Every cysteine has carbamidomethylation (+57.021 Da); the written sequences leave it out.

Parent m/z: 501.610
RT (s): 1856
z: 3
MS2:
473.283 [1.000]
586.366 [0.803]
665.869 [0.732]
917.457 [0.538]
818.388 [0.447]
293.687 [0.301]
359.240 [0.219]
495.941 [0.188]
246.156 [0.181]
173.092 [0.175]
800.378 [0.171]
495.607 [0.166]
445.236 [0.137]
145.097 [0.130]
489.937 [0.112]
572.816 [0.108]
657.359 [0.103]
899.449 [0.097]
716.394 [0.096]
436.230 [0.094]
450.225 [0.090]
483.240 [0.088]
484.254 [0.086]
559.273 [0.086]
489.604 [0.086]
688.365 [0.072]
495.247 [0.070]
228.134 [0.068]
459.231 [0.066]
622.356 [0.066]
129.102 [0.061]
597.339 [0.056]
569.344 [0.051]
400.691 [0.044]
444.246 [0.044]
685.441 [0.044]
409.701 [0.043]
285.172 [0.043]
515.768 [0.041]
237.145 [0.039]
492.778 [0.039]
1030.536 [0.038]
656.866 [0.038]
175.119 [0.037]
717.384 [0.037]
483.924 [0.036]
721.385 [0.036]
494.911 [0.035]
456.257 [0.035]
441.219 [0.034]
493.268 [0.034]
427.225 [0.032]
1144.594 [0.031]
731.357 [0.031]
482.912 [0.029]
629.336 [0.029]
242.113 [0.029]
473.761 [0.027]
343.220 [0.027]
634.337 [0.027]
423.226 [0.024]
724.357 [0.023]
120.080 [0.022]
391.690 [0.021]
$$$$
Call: ATSVKEDSVLNIAR
Probability: 0.99
Modified residues: none; Elemental formula: C63H111N19O23; Matched intensity: 82%; Backbone bonds with an ion: 12 of 13; Measured neutral mass: 1501.808 Da
What each peak is:
175.119 y1
246.156 y2
359.240 y3
473.283 y4
237.145 y4(2+)
586.366 y5
293.687 y5(2+)
685.441 y6
343.220 y6(2+)
444.246 y8(2+)
572.816 y10(2+)
622.356 y11(2+)
665.869 y12(2+)
716.394 y13(2+)
173.092 b2
731.357 b7
818.388 b8
409.701 b8(2+)
917.457 b9
459.231 b9(2+)
1030.536 b10
515.768 b10(2+)
629.336 b12(2+)
456.257 y4-17
569.344 y5-17
285.172 y5-17(2+)
656.866 y12-18(2+)
657.359 y12-17(2+)
242.113 b3-18
800.378 b8-18
400.691 b8-18(2+)
899.449 b9-18
450.225 b9-18(2+)
145.097 a2
495.607 parent-18(3+)
228.134 int. LN
495.941 parent-18(3+) 13C

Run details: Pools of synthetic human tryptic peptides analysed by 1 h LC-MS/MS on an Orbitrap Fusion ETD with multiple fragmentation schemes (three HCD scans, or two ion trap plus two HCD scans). The sample: run type: standard. Fragmentation: HCD. These are synthetic peptides, not a digest.